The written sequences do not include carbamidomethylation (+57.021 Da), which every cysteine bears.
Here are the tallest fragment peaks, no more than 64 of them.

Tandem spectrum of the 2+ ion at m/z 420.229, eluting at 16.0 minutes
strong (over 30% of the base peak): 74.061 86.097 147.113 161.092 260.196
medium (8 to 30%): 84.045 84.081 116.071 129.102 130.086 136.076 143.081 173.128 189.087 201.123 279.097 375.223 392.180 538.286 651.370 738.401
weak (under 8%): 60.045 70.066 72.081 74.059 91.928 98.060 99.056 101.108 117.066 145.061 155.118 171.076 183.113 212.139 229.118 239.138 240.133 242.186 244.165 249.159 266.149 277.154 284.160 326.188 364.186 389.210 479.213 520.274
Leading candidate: STLYDIK
Confidence in the match: 0.98
Calculated mass: 838.4436 Da
Cleavages seen: 5 of 6
From protein: Uncharacterized protein (Cthe_1552, A3DFP9)
Residues: 10-16
Organism: Acetivibrio thermocellus
Residues the ladder does not order: S1-T2
Annotation: 60.05 a1, 74.06 Imm-T, 84.08 Imm-K-NH3, 86.10 Imm-L/I, 101.11 Imm-K, 129.10 y1-H2O, 130.09 y1-NH3, 136.08 Imm-Y, 147.11 y1, 161.09 a2, 171.08 b2-H2O, 189.09 b2, 201.12 internal DI-CO, 229.12 internal DI, 242.19 y2-H2O, 249.16 internal LY-CO, 260.20 y2, 277.15 internal LY, 279.10 internal YD, 284.16 b3-H2O, 326.19 y5^2, 375.22 y3, 392.18 internal LYD, 520.27 y4-H2O, 538.29 y4, 651.37 y5

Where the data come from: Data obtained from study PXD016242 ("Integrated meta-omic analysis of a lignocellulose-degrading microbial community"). Conditions of this sample: organism: SEM1b microbial consortium (Ruminiclostridium thermocellum, Coprothermobacter proteolyticus, Methanothermobacter thermautotrophicus and others); material: cells from culture; medium: spruce cellulose medium; time: 18 h. The sample was digested using trypsin. Tandem mass spectra were obtained on Q Exactive by means of HCD fragmentation.